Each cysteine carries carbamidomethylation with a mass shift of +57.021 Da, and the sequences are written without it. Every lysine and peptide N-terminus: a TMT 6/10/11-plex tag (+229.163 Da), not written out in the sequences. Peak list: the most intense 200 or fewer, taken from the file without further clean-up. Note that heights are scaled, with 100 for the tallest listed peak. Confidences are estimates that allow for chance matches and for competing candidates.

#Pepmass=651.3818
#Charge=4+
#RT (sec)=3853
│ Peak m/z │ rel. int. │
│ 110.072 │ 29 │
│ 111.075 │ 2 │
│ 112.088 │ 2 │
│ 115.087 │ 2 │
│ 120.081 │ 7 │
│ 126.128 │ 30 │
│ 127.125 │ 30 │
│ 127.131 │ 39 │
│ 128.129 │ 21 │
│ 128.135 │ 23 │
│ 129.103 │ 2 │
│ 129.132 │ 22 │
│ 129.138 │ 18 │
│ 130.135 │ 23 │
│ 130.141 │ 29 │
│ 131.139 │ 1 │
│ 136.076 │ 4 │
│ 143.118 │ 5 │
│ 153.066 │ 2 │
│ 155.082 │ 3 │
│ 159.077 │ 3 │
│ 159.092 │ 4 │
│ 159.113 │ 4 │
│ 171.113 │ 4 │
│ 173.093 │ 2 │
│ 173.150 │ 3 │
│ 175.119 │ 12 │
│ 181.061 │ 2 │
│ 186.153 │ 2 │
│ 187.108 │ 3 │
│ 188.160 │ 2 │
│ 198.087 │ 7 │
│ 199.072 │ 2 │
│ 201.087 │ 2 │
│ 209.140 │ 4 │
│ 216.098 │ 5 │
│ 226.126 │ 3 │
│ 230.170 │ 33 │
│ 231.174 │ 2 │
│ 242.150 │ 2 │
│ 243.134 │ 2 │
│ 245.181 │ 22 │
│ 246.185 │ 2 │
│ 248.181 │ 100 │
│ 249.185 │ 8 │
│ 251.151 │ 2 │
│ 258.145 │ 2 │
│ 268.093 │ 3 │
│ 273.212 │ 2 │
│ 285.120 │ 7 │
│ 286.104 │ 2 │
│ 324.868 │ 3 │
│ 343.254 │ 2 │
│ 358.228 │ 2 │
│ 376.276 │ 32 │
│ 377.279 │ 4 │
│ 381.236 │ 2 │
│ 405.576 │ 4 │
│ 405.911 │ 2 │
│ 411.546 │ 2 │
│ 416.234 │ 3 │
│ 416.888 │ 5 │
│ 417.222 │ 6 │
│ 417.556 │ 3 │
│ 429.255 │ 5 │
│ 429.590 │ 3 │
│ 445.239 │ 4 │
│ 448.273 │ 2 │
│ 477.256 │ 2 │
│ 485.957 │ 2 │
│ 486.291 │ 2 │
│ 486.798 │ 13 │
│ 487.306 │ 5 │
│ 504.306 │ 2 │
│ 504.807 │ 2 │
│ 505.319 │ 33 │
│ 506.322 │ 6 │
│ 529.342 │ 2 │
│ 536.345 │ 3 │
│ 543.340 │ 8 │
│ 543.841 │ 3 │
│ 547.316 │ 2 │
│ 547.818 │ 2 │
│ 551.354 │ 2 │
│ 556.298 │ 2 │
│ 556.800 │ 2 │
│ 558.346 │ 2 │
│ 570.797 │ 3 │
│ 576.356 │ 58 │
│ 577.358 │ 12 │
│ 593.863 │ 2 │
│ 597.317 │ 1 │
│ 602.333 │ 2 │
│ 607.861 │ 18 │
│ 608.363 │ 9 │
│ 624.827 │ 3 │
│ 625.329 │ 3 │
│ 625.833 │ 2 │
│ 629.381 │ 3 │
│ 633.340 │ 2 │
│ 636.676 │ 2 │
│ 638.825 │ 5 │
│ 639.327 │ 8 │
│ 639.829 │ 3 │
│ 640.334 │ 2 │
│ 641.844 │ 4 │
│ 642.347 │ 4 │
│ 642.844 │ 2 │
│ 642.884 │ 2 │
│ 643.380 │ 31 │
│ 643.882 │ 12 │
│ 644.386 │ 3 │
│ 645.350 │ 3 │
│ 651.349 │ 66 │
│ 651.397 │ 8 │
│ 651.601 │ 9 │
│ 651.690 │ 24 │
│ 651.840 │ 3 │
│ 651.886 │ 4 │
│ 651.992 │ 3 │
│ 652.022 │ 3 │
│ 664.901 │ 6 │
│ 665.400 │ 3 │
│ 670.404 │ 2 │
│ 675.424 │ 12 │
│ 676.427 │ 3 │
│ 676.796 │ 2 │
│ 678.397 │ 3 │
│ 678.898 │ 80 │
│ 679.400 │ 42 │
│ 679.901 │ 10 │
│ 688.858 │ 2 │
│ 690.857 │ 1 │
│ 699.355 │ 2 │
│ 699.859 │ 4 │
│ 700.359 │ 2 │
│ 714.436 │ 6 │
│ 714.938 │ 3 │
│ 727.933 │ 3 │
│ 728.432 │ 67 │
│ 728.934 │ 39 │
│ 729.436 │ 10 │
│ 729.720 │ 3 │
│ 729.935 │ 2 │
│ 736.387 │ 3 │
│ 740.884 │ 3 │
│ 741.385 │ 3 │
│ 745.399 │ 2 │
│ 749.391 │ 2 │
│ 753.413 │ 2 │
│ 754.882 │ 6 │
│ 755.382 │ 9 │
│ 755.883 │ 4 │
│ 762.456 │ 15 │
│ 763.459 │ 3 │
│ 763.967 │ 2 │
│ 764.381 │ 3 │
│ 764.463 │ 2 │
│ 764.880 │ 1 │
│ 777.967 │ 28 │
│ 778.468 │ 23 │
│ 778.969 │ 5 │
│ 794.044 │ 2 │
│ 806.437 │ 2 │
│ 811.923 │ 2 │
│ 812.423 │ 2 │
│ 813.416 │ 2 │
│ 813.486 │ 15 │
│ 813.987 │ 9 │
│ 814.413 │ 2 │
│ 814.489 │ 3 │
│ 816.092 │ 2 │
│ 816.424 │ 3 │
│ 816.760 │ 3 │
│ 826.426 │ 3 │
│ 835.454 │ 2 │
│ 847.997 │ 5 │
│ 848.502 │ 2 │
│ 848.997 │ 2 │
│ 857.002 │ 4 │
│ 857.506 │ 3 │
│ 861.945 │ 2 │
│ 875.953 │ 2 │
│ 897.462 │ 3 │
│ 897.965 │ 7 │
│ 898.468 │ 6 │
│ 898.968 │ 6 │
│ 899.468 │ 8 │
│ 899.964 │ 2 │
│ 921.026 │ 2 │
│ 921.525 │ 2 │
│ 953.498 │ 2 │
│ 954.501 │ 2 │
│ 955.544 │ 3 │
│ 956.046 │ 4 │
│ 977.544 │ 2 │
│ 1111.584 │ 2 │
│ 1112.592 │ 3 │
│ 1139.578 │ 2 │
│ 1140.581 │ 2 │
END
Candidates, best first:
- GAQEKLEAAVVASQSVAEK - 0.99
Mods: only the fixed ones; Formula: C105[13C]12H199N26[15N]3O36; Mass error: +1.3 ppm; Share of listed intensity explained: 60%; Measured neutral mass: 2601.498 Da; Residues the ladder does not order: G1-A2, E4-K5
Matched peaks: reporter at 126.128; reporter at 127.125; reporter at 127.131; reporter at 128.129; reporter at 128.135; reporter at 129.132; reporter at 129.138; reporter at 130.135; reporter at 130.141; reporter at 131.139; internal AV-28 at 143.118; internal AS at 159.077; internal SV-28 at 159.113; internal AV at 171.113; internal EA-28 at 173.093; internal SV at 187.108; internal SQ-18 at 198.087; internal EA at 201.087; internal SQ at 216.098; cleaved tag at 230.170; cleaved tag 13C at 231.174; internal AAV at 242.150; internal LE at 243.134; internal VAS at 258.145; b2 at 358.228; y1 at 376.276; y1 13C at 377.279; b3 at 486.291; b5^2 at 486.798; y2-18 at 487.306; y2 at 505.319; y2 13C at 506.322; b6^2 at 543.340; b6^2 13C at 543.841; y3-18 at 558.346; y3 at 576.356; y3 13C at 577.358; b4-18 at 597.317; b7^2 at 607.861; b7^2 13C at 608.363; b8^2 at 643.380; b8^2 13C at 643.882; b8^2 13C2 at 644.386; y4 at 675.424; y4 13C at 676.427; b9^2 at 678.898; b9^2 13C at 679.400; b9^2 13C2 at 679.901; b10^2 at 728.432; b10^2 13C at 728.934; internal EKLE at 729.436; y5 at 762.456; y5 13C at 763.459; y5 13C2 at 764.463; b11^2 at 777.967; b11^2 13C at 778.468; b11^2 13C2 at 778.969; b12^2 at 813.486; b12^2 13C at 813.987; b12^2 13C2 at 814.489; b13-18^2 at 847.997; b13-18^2 13C at 848.502; b13-18^2 13C2 at 848.997; b13^2 at 857.002; b13^2 13C at 857.506; b14^2 at 921.026; b14^2 13C at 921.525; y7 at 977.544

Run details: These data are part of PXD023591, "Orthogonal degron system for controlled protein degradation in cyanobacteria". Sample source (organism): Synechococcus elongatus PCC 7942 = FACHB-805. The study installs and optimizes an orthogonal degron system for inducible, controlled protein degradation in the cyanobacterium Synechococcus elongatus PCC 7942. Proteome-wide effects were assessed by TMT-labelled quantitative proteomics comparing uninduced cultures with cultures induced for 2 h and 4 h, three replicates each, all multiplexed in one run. Recorded for this sample: strain: PCC 7942; method: TMT labelling, nanoLC-MS/MS Q Exactive HF-X, HCD DDA; mixed conditions: uninduced, 2 h induced, 4 h induced degron system (3 replicates each). The protease used was trypsin.